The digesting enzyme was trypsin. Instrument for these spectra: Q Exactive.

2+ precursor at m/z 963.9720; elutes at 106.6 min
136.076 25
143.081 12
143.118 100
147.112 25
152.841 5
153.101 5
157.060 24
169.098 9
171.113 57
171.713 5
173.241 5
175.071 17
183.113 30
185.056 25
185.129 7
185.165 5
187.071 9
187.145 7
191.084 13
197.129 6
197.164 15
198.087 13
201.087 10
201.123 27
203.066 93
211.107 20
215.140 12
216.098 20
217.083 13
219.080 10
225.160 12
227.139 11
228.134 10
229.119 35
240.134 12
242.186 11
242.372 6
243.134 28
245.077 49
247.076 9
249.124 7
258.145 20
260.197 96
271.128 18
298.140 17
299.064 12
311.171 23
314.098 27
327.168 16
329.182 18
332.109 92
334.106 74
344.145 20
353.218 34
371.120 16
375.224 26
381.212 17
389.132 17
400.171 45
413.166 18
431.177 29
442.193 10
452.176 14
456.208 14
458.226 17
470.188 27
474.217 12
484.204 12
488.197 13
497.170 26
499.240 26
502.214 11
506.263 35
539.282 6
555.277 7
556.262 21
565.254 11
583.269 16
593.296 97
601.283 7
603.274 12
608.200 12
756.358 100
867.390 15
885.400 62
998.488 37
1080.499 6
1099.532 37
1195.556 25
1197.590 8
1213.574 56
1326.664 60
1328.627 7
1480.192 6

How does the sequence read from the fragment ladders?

Precursor m/z 963.9720 at 2+ works out to 1925.929 Da neutral mass.

Start at 19.018 (water plus a proton) and follow the y series from the C-terminus:
y1 147.112: +128.094 = K
y2 260.197: +113.085 = L/I
y3 375.224: +115.027 = D
y4 506.263: +131.039 = M
y5 593.296: +87.033 = S
y6 756.358: +163.062 = Y
y7 885.400: +129.042 = E
y8 998.488: +113.088 = L/I
y9 1099.532: +101.044 = T
y10 1213.574: +114.042 = N
y11 1326.664: +113.090 = L/I
Between the last y ion and the whole peptide (MH+): 600.27 = a stretch of undetermined residues

b ions in order from the N-terminus, measured from a proton (1.007):
b2 171.113: +170.106 = possibly A + V, or G + L/I
b3 258.145: +87.032 = S
b5 502.214: +244.069 = possibly D + E, or M(+15.99) + P
b6 601.283: +99.069 = V

Combined: (170.106 Da)S(244.069 Da)VLNTLEYSMDLK. These steps give only the mass of each gap. L stands for leucine or isoleucine, which have the same mass.

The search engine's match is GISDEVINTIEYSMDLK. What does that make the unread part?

Gap 170.106 -> GI (170.106)
Gap 244.069 -> DE (244.070)
The whole peptide comes to 1925.929 Da, against 1925.929 measured.

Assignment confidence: 99%
Explained peaks:
| m/z | ion |
|---|---|
| 136.076 | imm(Y) |
| 143.118 | a2+ |
| 147.112 | y1+ |
| 153.101 | b2-H2O+ |
| 171.113 | b2+ |
| 175.071 | int SD-CO |
| 183.113 | int IS-H2O |
| 185.056 | int SD-H2O |
| 187.145 | int TI-CO |
| 191.084 | int SM-CO |
| 197.129 | int TI-H2O |
| 198.087 | int NT-H2O |
| 201.123 | int IS |
| 203.066 | int SD |
| 211.107 | int EV-H2O |
| 215.140 | int TI |
| 216.098 | int NT |
| 217.083 | int DE-CO |
| 219.080 | int SM |
| 228.134 | int IN |
| 229.119 | int EV |
| 240.134 | b3-H2O+ |
| 242.186 | y2-H2O+ |
| 243.134 | int IE |
| 245.077 | int DE |
| 247.076 | int MD |
| 258.145 | b3+ |
| 260.197 | y2+ |
| 311.171 | int INT-H2O |
| 314.098 | int SDE-H2O |
| 329.182 | int INT |
| 332.109 | int SDE |
| 334.106 | int SMD |
| 344.145 | int DEV |
| 375.224 | y3+ |
| 431.177 | int SDEV |
| 458.226 | int NTIE |
| 474.217 | a5+ |
| 484.204 | b5-H2O+ |
| 497.170 | int YSMD |
| 502.214 | b5+ |
| 506.263 | y4+ |
| 583.269 | b6-H2O+ |
| 593.296 | y5+ |
| 601.283 | b6+ |
| 756.358 | y6+ |
| 867.390 | y7-H2O+ |
| 885.400 | y7+ |
| 998.488 | y8+ |
| 1099.532 | y9+ |
| 1195.556 | y10-H2O+ |
| 1213.574 | y10+ |
| 1326.664 | y11+ |